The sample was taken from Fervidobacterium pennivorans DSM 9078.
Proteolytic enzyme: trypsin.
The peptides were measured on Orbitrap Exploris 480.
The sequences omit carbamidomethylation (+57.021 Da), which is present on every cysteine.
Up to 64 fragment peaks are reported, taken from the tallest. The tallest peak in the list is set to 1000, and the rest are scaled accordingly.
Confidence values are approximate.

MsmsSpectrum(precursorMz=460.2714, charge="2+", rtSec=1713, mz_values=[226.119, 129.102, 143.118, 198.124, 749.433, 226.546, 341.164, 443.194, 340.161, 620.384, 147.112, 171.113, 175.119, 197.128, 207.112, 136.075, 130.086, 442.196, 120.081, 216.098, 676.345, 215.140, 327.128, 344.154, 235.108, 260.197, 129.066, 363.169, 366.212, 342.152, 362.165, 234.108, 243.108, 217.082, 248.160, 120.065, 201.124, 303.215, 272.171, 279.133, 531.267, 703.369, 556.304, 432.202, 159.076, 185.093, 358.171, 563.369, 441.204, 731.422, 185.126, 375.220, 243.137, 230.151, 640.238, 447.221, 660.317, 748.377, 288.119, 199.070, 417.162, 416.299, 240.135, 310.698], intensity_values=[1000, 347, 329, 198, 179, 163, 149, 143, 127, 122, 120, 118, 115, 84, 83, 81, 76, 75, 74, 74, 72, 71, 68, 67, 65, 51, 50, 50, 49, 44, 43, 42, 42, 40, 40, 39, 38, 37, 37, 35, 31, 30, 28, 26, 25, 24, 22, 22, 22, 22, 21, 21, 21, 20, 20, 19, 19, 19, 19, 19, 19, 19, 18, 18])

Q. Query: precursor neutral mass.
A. With 1.00728 as the proton mass, (m/z − 1.00728) × 2 = 918.528 Da.

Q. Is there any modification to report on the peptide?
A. No.

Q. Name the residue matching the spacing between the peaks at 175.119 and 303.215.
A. Between the peaks lies a gap of 128.096, matching lysine (K), for which the residue mass is 128.095.

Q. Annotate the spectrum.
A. y1 (175.119) | y2 (303.215) | y3 (416.299) | y4 (563.369) | y5 (620.384) | y5 2+ (310.698) | y6 (749.433) | y6 2+ (375.220) | b2 (171.113) | y6-H2O (731.422) | y6-H2O 2+ (366.212) | a2 (143.118) | immonium F (120.081)

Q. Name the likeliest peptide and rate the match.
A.
  AVEGFLKR: near certain, 99%